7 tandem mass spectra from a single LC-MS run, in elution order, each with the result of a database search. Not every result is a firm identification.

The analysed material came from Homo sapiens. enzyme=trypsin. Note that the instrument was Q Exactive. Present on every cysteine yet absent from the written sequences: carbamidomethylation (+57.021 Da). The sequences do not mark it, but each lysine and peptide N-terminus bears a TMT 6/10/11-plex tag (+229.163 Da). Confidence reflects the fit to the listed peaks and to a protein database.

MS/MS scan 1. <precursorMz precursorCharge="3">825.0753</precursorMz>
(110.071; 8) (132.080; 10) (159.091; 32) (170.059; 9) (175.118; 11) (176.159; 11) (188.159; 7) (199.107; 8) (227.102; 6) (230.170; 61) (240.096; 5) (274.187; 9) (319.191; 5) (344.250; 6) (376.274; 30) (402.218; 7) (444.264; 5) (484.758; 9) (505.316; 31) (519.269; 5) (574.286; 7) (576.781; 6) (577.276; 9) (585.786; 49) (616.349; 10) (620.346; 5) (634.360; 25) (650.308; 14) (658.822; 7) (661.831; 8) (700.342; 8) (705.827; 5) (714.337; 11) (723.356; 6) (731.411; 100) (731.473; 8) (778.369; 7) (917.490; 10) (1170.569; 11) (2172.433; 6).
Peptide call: RGHTASESDEQQWPEEK with an M+1 precursor
P(correct): 99%
Monoisotopic mass: 2471.2083 Da; Backbone bonds with an ion: 9 of 16; Protein: Sister chromatid cohesion protein PDS5 homolog B (PDS5B, Q9NTI5); Taxon: Homo sapiens
Peaks accounted for:
- 376.274: y1
- 505.316: y2
- 634.360: y3
- 731.411: y4
- 917.490: y5
- 484.758: b7++
- 1170.569: b9
- 585.786: b9++
- 650.308: b10++
- 714.337: b11++
- 778.369: b12++
- 616.349: y3-H2O
- 700.342: y9-H2O++
- 519.269: b8-H2O++
- 576.781: b9-H2O++
- 577.276: b9-NH3++
- 705.827: b11-NH3++
- 199.107: int PE-CO
- 227.102: int PE
- 110.071: imm H
- 159.091: imm W
- 230.170: intact tag

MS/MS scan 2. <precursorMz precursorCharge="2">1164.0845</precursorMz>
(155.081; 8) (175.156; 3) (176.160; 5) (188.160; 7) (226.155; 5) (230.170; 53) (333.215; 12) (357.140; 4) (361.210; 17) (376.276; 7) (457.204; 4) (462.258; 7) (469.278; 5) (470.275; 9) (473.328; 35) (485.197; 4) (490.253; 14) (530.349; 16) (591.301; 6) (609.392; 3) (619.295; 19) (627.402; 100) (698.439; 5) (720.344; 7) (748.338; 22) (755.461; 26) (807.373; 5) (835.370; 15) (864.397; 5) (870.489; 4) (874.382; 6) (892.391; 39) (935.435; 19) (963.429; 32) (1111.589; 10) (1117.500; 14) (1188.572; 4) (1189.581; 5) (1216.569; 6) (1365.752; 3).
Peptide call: MEEESGAPGVPSGN(deam)GAPGPK
P(correct): 99%
Monoisotopic mass: 2326.1517 Da; Backbone bonds with an ion: 16 of 19; Protein: Heterogeneous nuclear ribonucleoprotein M (HNRNPM, P52272); Taxon: Homo sapiens
Peaks accounted for:
- 376.276: y1
- 473.328: y2
- 530.349: y3
- 627.402: y4
- 698.439: y5
- 755.461: y6
- 870.489: y7
- 1111.589: y10
- 361.210: b1
- 490.253: b2
- 619.295: b3
- 748.338: b4
- 835.370: b5
- 892.391: b6
- 963.429: b7
- 1117.500: b9
- 1216.569: b10
- 609.392: y4-H2O
- 874.382: b6-H2O
- 333.215: a1
- 462.258: a2
- 591.301: a3
- 720.344: a4
- 807.373: a5
- 864.397: a6
- 935.435: a7
- 1188.572: a10
- 155.081: int PG
- 357.140: int PSGN(deam)
- 485.197: int PSGN(deam)GA
- 230.170: intact tag
- 1189.581: a10 iso1

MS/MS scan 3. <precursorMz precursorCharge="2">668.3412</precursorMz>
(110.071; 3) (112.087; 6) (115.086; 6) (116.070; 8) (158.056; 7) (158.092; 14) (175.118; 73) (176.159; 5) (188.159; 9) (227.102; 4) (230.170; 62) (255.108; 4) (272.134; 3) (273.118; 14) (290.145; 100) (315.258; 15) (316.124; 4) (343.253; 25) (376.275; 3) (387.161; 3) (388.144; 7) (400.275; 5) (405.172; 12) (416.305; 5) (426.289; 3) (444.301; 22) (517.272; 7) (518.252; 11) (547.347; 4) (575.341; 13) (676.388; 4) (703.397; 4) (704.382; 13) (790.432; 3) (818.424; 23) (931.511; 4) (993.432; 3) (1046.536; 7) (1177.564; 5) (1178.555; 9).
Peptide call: LTMQ(deam)NLN(deam)DR
P(correct): 60%
Runners-up: ITMQN(deam)LN(deam)DR [30%]; ITMQ(deam)NLN(deam)DR [10%]
Peaks accounted for for the first candidate:
- 175.118: y1
- 290.145: y2
- 405.172: y3
- 518.252: y4
- 993.432: y8
- 343.253: b1
- 444.301: b2
- 575.341: b3
- 704.382: b4
- 818.424: b5
- 931.511: b6
- 1046.536: b7
- 158.092: y1-NH3
- 272.134: y2-H2O
- 273.118: y2-NH3
- 387.161: y3-H2O
- 388.144: y3-NH3
- 426.289: b2-H2O
- 315.258: a1
- 416.305: a2
- 547.347: a3
- 676.388: a4
- 790.432: a5
- 112.087: imm R-NH3
- 230.170: intact tag

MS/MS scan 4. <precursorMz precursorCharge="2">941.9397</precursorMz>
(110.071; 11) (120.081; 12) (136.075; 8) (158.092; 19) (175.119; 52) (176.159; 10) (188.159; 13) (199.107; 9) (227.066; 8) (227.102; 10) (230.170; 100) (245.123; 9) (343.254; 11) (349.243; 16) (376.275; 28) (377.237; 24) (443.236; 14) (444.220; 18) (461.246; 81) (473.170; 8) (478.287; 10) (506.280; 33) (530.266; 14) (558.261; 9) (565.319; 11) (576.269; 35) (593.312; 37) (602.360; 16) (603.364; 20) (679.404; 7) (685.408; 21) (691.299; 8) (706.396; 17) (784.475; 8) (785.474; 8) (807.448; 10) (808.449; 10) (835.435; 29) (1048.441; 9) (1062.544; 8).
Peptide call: FESLEPEMN(deam)N(deam)QASR
P(correct): 99%
Monoisotopic mass: 1881.8617 Da; Backbone bonds with an ion: 9 of 13; Protein: Spectrin beta chain, non-erythrocytic 1 (SPTBN1, Q01082); Taxon: Homo sapiens
Peaks accounted for:
- 175.119: y1
- 461.246: y4
- 576.269: y5
- 691.299: y6
- 1048.441: y9
- 377.237: b1
- 506.280: b2
- 593.312: b3
- 706.396: b4
- 835.435: b5
- 158.092: y1-NH3
- 245.123: y2-NH3
- 443.236: y4-H2O
- 444.220: y4-NH3
- 558.261: y5-H2O
- 349.243: a1
- 478.287: a2
- 565.319: a3
- 807.448: a5
- 199.107: int EP-CO
- 227.102: int EP
- 473.170: int PEMN(deam)
- 120.081: imm F
- 230.170: intact tag

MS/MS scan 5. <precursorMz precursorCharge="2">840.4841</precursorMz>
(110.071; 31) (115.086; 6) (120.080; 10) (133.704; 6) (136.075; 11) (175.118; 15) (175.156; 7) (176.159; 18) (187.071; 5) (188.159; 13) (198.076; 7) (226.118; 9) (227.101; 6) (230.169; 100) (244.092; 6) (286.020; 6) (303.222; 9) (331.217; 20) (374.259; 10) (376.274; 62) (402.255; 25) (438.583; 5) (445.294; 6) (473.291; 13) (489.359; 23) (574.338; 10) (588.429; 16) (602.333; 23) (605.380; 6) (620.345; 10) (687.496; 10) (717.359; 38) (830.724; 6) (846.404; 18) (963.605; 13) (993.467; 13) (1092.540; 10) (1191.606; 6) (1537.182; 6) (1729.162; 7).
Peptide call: TAAEN(deam)EFVVLK
P(correct): 99%
Monoisotopic mass: 1678.9547 Da; Backbone bonds with an ion: 10 of 10
Peaks accounted for:
- 376.274: y1
- 489.359: y2
- 588.429: y3
- 687.496: y4
- 963.605: y6
- 331.217: b1
- 402.255: b2
- 473.291: b3
- 602.333: b4
- 717.359: b5
- 846.404: b6
- 993.467: b7
- 1092.540: b8
- 1191.606: b9
- 303.222: a1
- 374.259: a2
- 445.294: a3
- 574.338: a4
- 120.080: imm F
- 230.169: intact tag

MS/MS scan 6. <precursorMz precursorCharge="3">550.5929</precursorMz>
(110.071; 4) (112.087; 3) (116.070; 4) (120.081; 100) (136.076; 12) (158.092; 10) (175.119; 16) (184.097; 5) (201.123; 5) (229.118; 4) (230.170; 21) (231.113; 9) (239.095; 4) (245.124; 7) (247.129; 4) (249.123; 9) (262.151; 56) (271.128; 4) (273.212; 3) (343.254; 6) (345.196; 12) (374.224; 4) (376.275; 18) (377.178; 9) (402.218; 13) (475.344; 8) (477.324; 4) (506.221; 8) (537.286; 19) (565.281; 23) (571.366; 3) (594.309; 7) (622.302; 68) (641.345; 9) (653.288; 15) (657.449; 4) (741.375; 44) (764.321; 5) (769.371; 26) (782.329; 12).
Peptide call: N(deam)GYGFVEFEDSR
P(correct): 99%
Monoisotopic mass: 1648.7572 Da; Backbone bonds with an ion: 11 of 11; Protein: Serine/arginine-rich splicing factor 6 (SRSF6, Q13247); Taxon: Homo sapiens
Peaks accounted for:
- 175.119: y1
- 262.151: y2
- 377.178: y3
- 506.221: y4
- 653.288: y5
- 782.329: y6
- 345.196: b1
- 402.218: b2
- 565.281: b3
- 622.302: b4
- 769.371: b5
- 158.092: y1-NH3
- 245.124: y2-NH3
- 764.321: y6-H2O
- 374.224: a2
- 537.286: a3
- 594.309: a4
- 741.375: a5
- 201.123: int VE-CO
- 229.118: int VE
- 112.087: imm R-NH3
- 120.081: imm F
- 136.076: imm Y
- 230.170: intact tag

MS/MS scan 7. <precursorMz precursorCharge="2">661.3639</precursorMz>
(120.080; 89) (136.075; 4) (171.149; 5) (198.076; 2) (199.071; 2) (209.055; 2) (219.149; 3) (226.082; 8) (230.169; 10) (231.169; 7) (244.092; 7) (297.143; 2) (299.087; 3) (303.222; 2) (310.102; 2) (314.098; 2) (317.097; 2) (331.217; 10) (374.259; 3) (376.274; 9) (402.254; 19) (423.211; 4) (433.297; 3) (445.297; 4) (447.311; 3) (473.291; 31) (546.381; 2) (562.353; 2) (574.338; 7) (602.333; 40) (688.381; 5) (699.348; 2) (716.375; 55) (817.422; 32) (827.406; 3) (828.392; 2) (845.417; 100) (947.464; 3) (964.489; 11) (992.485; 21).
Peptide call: TAAENEFVVL
P(correct): 99%
Monoisotopic mass: 1320.7128 Da; Backbone bonds with an ion: 8 of 9; Cleavage: one end was not made by the enzyme
Peaks accounted for:
- 231.169: y2
- 331.217: b1
- 402.254: b2
- 473.291: b3
- 602.333: b4
- 716.375: b5
- 845.417: b6
- 992.485: b7
- 699.348: b5-NH3
- 827.406: b6-H2O
- 828.392: b6-NH3
- 303.222: a1
- 374.259: a2
- 445.297: a3
- 574.338: a4
- 688.381: a5
- 817.422: a6
- 964.489: a7
- 226.082: int EN-H2O
- 244.092: int EN
- 120.080: imm F
- 230.169: intact tag